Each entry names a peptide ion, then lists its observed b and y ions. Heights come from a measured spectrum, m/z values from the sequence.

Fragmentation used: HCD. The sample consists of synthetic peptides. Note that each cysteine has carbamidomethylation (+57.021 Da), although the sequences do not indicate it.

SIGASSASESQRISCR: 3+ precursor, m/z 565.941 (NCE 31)
175.12 2 y1
201.12 7 b2
258.14 4 b3
453.73 2 y7²⁺
561.77 3 y9²⁺
597.29 3 y10²⁺
640.80 7 y11²⁺
684.32 21 y12²⁺
719.84 7 y13²⁺
748.35 100 y14²⁺

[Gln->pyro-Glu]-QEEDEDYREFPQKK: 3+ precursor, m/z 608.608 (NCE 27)
147.11 13 y1
241.08 50 b2
250.66 6 y4²⁺
275.21 5 y2
324.20 7 y5²⁺
370.12 12 b3
466.77 7 y7²⁺
485.15 11 b4
500.32 31 y4
548.30 36 y8²⁺
605.81 50 y9²⁺
614.19 2 b5
647.39 4 y5
670.34 43 y10²⁺
727.85 100 y11²⁺
776.43 4 y6
792.37 47 y12²⁺
839.35 4 b13²⁺
1048.39 2 b8
1177.43 9 b9

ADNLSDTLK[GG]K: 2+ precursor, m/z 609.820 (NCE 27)
147.11 10 y1
187.07 7 b2
301.11 37 b3
389.25 10 y2
414.20 10 b4
459.77 2 y7²⁺
501.23 4 b5
502.33 5 y3
516.79 9 y8²⁺
574.30 4 y9²⁺
603.38 13 y4
616.26 2 b6
717.30 2 b7
718.41 25 y5
805.44 100 y6
830.39 2 b8
918.53 18 y7
1032.57 7 y8
1072.53 4 b9
1147.60 1 y9

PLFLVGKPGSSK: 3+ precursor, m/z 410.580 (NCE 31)
147.11 11 y1
211.14 43 b2
234.14 8 y2
238.13 38 y5²⁺
302.18 2 y6²⁺
321.18 8 y3
330.69 3 y7²⁺
358.21 51 b3
378.20 17 y4
380.22 15 y8²⁺
436.76 13 y9²⁺
471.30 18 b4
475.25 100 y5
510.30 12 y10²⁺
566.84 5 y11²⁺
570.36 2 b5
603.35 4 y6
627.39 1 b6
660.37 31 y7
759.44 28 y8
872.52 9 y9

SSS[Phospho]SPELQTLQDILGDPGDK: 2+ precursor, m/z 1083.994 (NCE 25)
147.11 2 y1
416.21 100 y4
531.24 10 y5
588.26 40 y6
655.20 7 b6
701.35 34 y7
814.43 11 y8
869.95 75 y16²⁺
896.34 7 b8
913.46 18 y17²⁺
929.46 16 y9
1040.48 4 y19²⁺
1057.52 31 y10
1170.60 17 y11
1238.53 4 b11
1271.65 42 y12
1353.56 4 b12
1399.71 20 y13
1466.64 5 b13
1512.79 8 y14
1579.73 6 b14
1751.77 6 b16

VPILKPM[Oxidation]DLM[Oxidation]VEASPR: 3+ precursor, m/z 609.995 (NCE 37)
175.12 10 y1
180.11 6 y3²⁺
197.13 31 b2
272.17 18 y2
310.21 7 b3
359.20 21 y3
403.20 2 y7²⁺
423.30 3 b4
430.24 84 y4
455.76 3 b8²⁺
512.30 2 b9²⁺
551.39 2 b5
559.28 100 y5
585.82 1 b10²⁺
590.77 1 y10²⁺
639.30 60 y11²⁺
658.35 99 y6
703.34 19 y12²⁺
759.89 8 y13²⁺
805.39 24 y7
816.43 4 y14²⁺
864.95 2 y15²⁺
910.51 4 b8
918.47 7 y8
1033.50 10 y9
1180.53 3 y10
1277.59 18 y11
1405.68 1 y12

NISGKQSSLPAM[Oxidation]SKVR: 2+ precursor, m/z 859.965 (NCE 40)
175.12 48 y1
228.13 100 b2
274.19 12 y2
315.17 23 b3
372.19 6 b4
402.28 21 y3
489.31 31 y4
500.28 8 b5
610.33 15 y11²⁺
628.34 21 b6
636.35 4 y5
707.39 4 y6
715.37 4 b7
804.44 56 y7
917.52 10 y8
1004.56 15 y9
1091.59 29 y10
1219.65 17 y11
1404.76 2 y13
1491.79 4 y14

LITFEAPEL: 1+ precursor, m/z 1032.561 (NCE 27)
227.18 5 b2
261.14 2 y2
328.22 12 b3
358.20 100 y3
429.23 49 y4
475.29 5 b4
558.28 4 y5
604.33 25 b5
675.37 68 b6
705.35 5 y6
772.42 4 b7
806.39 6 y7
901.47 8 b8

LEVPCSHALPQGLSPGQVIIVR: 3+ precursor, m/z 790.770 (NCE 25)
175.12 4 y1
243.13 68 b2
274.19 3 y2
342.20 22 b3
387.27 5 y3
441.28 58 y8²⁺
447.71 2 b8²⁺
484.80 24 y9²⁺
500.36 8 y4
504.25 2 b9²⁺
552.78 1 b10²⁺
599.42 6 y5
616.81 6 b11²⁺
645.32 20 b12²⁺
682.41 65 y13²⁺
701.86 20 b13²⁺
727.48 3 y6
738.95 2 y14²⁺
745.38 27 b14²⁺
784.50 9 y7
793.90 1 b15²⁺
843.00 1 y16²⁺
881.56 100 y8
886.44 2 b17²⁺
894.41 6 b8
935.98 1 b18²⁺
966.53 2 y18²⁺
968.59 44 y9
992.52 1 b19²⁺
1007.50 51 b9
1015.05 66 y19²⁺
1064.59 13 y20²⁺
1081.67 4 y10
1129.11 2 y21²⁺
1138.69 13 y11
1232.61 4 b11
1266.75 2 y12
1289.63 3 b12
1363.81 6 y13
1402.71 6 b13
1489.75 9 b14

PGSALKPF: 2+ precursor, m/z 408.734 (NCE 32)
155.08 25 b2
166.09 27 y1
242.11 22 b3
263.14 100 y2
313.15 40 b4
326.19 5 b7²⁺
391.23 14 y3
426.23 8 b5
504.32 3 y4
554.33 11 b6
662.39 4 y6
719.41 9 y7

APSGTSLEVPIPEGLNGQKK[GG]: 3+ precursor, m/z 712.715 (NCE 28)
169.10 2 b2
261.16 6 y1
389.25 4 y2
414.20 1 b5
429.74 1 y7²⁺
517.31 1 y3
542.79 100 y9²⁺
574.33 10 y4
614.31 3 b7
647.86 6 y11²⁺
688.37 14 y5
697.39 1 y12²⁺
743.36 20 b8
801.46 4 y6
842.43 62 b9
858.48 15 y7
939.48 3 b10
984.52 1 y18²⁺
987.52 6 y8
1052.56 29 b11
1084.57 50 y9
1197.66 1 y10
1294.71 3 y11
1335.68 1 b14

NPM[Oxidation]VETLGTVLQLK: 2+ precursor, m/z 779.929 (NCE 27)
147.11 8 y1
212.10 12 b2
260.20 15 y2
359.14 27 b3
388.26 13 y3
458.21 24 b4
501.34 17 y4
587.25 13 b5
600.41 7 y5
674.38 10 y12²⁺
688.30 7 b6
701.46 9 y6
722.91 100 y13²⁺
758.48 67 y7
801.38 7 b7
858.40 2 b8
959.45 3 b9
972.61 40 y9
1058.52 3 b10
1101.65 63 y10
1171.60 2 b11
1200.72 38 y11
1299.66 2 b12
1347.76 8 y12

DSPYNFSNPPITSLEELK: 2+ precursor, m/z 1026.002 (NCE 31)
147.11 3 y1
260.20 5 y2
300.12 4 b3
389.24 3 y3
463.18 5 b4
518.28 6 y4
563.82 6 y10²⁺
577.23 5 b5
631.37 4 y5
718.40 8 y6
724.29 12 b6
811.33 2 b7
819.45 12 y7
924.97 2 y16²⁺
1029.58 14 y9
1126.64 100 y10
1240.68 11 y11
1327.71 18 y12
1474.78 6 y13
1588.82 3 y14